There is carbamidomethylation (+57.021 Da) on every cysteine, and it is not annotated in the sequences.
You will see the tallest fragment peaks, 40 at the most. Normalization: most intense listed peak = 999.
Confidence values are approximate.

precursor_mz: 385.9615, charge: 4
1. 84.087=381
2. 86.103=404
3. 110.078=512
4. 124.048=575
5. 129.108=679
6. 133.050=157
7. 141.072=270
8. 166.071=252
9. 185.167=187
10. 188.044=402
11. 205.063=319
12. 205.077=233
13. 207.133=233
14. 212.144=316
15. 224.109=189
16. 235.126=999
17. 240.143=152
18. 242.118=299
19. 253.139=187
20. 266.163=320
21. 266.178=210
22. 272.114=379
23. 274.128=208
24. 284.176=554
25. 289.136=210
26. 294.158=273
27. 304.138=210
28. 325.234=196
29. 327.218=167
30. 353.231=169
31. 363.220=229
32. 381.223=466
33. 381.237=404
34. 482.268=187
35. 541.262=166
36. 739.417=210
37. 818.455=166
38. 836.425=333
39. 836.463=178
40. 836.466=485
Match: GM[+15.9949]VLCKPGSITPHK (99%)
Modifications: oxidation on M2
Source protein: Elongation factor Tu (tuf, P56003)
Location: 295-308
Neutral mass: 1539.817 Da
Assignments:
205.063 b2
266.163 y2-H2O
284.176 y2
304.138 b3
381.223 y3
482.268 y4
739.417 y7
818.455 y8-H2O
836.463 y8

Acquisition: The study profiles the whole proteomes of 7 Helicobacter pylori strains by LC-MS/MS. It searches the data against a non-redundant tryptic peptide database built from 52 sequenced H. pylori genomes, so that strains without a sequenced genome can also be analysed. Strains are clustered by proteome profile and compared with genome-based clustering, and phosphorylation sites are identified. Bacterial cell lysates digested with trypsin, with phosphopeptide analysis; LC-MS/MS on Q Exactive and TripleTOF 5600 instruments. Recorded for this sample: organism: Helicobacter pylori. Digestion enzyme: trypsin.